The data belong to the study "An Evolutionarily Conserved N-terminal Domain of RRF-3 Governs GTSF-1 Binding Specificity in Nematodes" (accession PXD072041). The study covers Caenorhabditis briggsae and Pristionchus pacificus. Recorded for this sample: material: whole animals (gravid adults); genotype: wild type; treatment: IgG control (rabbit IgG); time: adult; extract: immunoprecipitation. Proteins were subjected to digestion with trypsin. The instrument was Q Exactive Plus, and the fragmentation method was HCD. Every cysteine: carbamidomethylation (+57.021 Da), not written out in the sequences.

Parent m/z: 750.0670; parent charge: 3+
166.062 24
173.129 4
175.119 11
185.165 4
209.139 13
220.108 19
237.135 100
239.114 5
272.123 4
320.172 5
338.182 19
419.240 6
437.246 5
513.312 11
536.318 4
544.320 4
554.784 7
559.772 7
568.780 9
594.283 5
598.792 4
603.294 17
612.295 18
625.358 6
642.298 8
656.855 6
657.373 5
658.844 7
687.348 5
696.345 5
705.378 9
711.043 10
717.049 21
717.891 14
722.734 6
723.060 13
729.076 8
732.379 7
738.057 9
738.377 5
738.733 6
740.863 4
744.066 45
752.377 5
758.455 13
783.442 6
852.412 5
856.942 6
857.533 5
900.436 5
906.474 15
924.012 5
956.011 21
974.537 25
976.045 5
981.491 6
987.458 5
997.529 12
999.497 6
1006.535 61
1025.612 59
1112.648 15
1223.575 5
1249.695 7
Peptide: VHTVVM(+15.99)STQHSPAVTLQQLR - 99%
Modified residues: oxidation on M6
Elemental formula: C96H162N30O30S
Backbone bonds with an ion: 12 of 19
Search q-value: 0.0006
Observed mass: 2247.179 Da
Annotation: y1 (175.12) | a2 (209.14) | b2 (237.14) | internal-HT (239.11) | b3-H2O (320.17) | b3 (338.18) | b4-H2O (419.24) | b4 (437.25) | y9^2 (513.31) | b5 (536.32) | y4 (544.32) | b10-H2O^2 (559.77) | b10^2 (568.78) | b11-H2O^2 (603.29) | b11^2 (612.30) | y11^2 (625.36) | b13^2 (696.35) | y19^3 (717.05) | prec-H2O^3 (744.07) | b7-H2O (752.38) | y6 (758.46) | y15^2 (856.94) | y7 (857.53) | y16^2 (906.47) | y17-CH4SO^2 (924.01) | y17^2 (956.01) | y18-CH4SO^2 (974.54) | b9-H2O (981.49) | y18-H2O^2 (997.53) | b9 (999.50) | y18^2 (1006.54) | y9 (1025.61) | y10 (1112.65) | b11 (1223.58) | y11 (1249.70)